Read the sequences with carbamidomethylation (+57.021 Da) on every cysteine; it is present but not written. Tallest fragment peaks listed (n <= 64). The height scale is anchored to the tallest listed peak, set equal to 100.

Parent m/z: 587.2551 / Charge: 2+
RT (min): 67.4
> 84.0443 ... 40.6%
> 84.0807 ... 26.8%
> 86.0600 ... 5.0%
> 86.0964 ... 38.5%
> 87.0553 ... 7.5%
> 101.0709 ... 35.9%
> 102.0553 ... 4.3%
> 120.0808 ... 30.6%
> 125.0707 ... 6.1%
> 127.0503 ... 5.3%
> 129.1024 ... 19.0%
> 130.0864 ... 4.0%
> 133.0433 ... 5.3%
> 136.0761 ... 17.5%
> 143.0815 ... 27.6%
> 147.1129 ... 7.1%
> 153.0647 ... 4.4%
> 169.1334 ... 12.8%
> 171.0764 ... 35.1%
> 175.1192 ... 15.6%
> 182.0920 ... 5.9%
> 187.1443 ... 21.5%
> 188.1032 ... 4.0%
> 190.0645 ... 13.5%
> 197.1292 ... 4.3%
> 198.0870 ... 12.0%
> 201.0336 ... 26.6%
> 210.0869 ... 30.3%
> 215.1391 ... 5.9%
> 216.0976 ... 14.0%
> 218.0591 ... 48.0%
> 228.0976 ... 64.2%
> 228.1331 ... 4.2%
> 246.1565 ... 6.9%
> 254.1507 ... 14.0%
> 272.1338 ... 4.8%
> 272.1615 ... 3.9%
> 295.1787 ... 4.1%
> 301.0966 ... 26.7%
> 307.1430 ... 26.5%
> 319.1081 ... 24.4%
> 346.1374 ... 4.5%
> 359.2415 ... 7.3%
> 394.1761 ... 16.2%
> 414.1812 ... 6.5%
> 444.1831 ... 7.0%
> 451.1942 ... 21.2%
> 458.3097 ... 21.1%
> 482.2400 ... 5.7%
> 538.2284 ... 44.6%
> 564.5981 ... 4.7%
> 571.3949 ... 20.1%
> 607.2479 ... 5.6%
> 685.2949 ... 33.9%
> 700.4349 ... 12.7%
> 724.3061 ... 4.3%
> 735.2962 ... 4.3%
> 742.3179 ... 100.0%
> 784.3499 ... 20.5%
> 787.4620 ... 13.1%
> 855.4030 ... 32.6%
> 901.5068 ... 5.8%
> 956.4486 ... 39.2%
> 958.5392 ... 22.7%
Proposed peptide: GCTLGFSGSCK
Estimated probability: 99%
Other possibilities: -
Modified residues: only the fixed ones
Theoretical neutral mass: 1172.4954 Da
Error: +0.2 ppm
From protein: Putative beta-lactamase HcpD (hcpD, O24968)
Location: 270-280
Protein's organism: Helicobacter pylori
Order not fixed by the main ion series: G1-C2
Identified fragments: 147.1129 y1, 307.1430 y2, 394.1761 y3, 451.1942 y4, 538.2284 y5, 685.2949 y6, 742.3179 y7, 855.4030 y8, 956.4486 y9, 218.0591 b2, 319.1081 b3, 129.1024 y1-H2O, 130.0864 y1-NH3, 724.3061 y7-H2O, 301.0966 b3-H2O, 414.1812 b4-H2O, 190.0645 a2, 187.1443 int(TL-CO), 197.1292 int(TL-H2O), 215.1391 int(TL), 254.1507 int(TLG-H2O), 272.1615 int(TLG), 84.0807 imm K-NH3, 86.0964 imm L/I, 120.0808 imm F, 133.0433 imm C(cam)

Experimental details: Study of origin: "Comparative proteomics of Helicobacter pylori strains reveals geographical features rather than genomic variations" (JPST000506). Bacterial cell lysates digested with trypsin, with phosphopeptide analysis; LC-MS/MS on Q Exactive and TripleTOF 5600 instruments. The sample: organism: Helicobacter pylori. The proteins had been digested by trypsin.